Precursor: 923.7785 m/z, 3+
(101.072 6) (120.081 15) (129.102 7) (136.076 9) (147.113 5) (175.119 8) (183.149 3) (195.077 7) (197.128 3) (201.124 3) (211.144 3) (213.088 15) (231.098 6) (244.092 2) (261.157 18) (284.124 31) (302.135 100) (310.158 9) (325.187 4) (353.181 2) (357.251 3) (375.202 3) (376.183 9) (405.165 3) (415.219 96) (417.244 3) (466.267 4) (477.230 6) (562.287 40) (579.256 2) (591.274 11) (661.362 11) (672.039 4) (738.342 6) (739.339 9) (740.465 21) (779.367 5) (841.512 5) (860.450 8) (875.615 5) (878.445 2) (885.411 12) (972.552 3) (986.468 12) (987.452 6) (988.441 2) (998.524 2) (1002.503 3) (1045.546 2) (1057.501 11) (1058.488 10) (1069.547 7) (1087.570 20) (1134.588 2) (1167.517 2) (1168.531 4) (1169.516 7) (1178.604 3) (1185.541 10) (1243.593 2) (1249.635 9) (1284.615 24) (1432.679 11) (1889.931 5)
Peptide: ASQNTC[+57.0215]AMLTTFNEIDMTPLIELR (very likely)
Modifications: carbamidomethylation on C6; Formula: C117H193N31O40S3; Theoretical neutral mass: 2768.3183 Da; Mass error: -1.7 ppm; Matched intensity: 12%; Bonds covered: 6 of 23; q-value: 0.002; Protein match: Dihydrolipoamide acetyltransferase component of pyruvate dehydrogenase complex (Tb11.01.3550, Q383B2); Order not shown by the fragments: A1-I15, P19-I21, E22-L23
Peak assignments: 101.072 Q immonium, 120.081 F immonium, 175.119 y1, 417.244 y3, 740.465 y6, 841.512 y7, 972.552 y8, 1087.570 y9

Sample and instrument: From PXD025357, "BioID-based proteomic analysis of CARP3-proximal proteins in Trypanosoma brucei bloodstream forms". The origin of the sample is Trypanosoma brucei. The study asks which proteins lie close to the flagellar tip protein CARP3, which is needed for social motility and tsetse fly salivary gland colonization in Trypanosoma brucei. Sample conditions: material: cells; time: bloodstream form. Proteins were subjected to digestion with trypsin. Which instrument? Q Exactive. The peak lists were processed by MaxQuant, which moves fragments of known charge to their 1+ m/z.